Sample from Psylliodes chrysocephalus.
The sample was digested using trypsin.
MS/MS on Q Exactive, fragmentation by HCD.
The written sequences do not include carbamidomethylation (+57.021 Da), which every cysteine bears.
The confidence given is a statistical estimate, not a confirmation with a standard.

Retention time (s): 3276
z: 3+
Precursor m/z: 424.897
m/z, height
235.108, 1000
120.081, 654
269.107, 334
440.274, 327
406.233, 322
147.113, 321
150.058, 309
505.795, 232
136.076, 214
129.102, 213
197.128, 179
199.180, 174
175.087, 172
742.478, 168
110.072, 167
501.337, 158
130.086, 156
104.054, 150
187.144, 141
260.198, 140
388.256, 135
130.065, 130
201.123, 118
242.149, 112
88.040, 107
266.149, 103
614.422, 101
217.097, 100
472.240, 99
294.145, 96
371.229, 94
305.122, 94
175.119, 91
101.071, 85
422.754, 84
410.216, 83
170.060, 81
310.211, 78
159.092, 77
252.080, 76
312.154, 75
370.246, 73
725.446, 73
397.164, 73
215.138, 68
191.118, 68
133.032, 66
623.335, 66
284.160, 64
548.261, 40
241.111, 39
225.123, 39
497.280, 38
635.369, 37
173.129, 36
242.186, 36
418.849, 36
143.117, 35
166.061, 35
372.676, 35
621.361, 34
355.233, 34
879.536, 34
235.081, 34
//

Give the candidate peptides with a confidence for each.
DFMHQLIQIK
Posterior probability: 99%

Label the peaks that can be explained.
a1: 88.040
Q immonium: 101.071
M immonium: 104.054
H immonium: 110.072
F immonium: 120.081
y1-H2O: 129.102
y1-NH3: 130.086
y1: 147.113
a2: 235.108
internal MH-CO: 241.111
internal QL: 242.149
y2-H2O: 242.186
y2: 260.198
internal MH: 269.107
internal QLI: 355.233
y3-H2O: 370.246
y3-NH3: 371.229
y3: 388.256
internal MHQ: 397.164
y7²⁺: 440.274
y8-NH3²⁺: 497.280
y4: 501.337
y8²⁺: 505.795
y5: 614.422
y6-NH3: 725.446
y6: 742.478
y7: 879.536

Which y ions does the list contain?
y1, y2, y3, y4, y5, y6, y7 and y8.